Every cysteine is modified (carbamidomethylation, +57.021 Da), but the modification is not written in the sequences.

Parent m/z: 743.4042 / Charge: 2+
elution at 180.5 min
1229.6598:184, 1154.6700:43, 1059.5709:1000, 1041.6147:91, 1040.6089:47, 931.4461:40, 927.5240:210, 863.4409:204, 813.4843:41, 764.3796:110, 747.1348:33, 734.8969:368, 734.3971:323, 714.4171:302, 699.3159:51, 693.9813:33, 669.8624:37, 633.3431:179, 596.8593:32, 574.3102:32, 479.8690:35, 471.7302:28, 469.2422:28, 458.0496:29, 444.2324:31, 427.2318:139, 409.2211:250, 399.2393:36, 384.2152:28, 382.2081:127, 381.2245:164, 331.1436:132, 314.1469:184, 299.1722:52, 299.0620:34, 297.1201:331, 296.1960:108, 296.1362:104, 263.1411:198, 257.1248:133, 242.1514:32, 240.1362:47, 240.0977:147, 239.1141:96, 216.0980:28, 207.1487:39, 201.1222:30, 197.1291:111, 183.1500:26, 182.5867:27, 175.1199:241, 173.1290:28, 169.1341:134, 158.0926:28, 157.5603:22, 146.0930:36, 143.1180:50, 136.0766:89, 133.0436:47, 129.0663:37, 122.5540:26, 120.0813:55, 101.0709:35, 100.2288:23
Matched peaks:
- 1059.5709: y9
- 734.8969: parent-H2O^2 M+1
- 297.1201: b3-NH3
- 734.3971: parent-H2O^2
- 409.2211: b4-H2O
- 175.1199: y1
- 863.4409: y7
- 314.1469: b3
- 633.3431: y5
- 240.0977: b2-NH3
- 427.2318: b4
- 169.1341: internal-PV-CO
- 257.1248: b2
- 197.1291: internal-PV
- 764.3796: y6
- 296.1960: internal-PVV
- 296.1362: b3-H2O
- 239.1141: b2-H2O
- 120.0813: Imm-F
- 299.1722: internal-QGL
- 399.2393: a4
- 101.0709: a1
- 158.0926: y1-NH3
Plausible peptides:
1) QQGLPVVMPVFDR | 99%
Mods: none | Elemental formula: C67H108N18O18S | Monoisotopic mass: 1484.7810 Da | Error: +8.7 ppm | Backbone bonds with an ion: 7 of 12 | From protein: High affinity cAMP-specific and IBMX-insensitive 3',5'-cyclic phosphodiesterase 8A (PDE8A, O60658) | Protein positions: 757-769 | Neutral mass: 1484.794 Da

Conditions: Sample: Homo sapiens. Experimental condition: material: colorectal tissue, microdissected cells (FFPE); clinical group: cancer. Enzyme: trypsin. Dissociation method: HCD.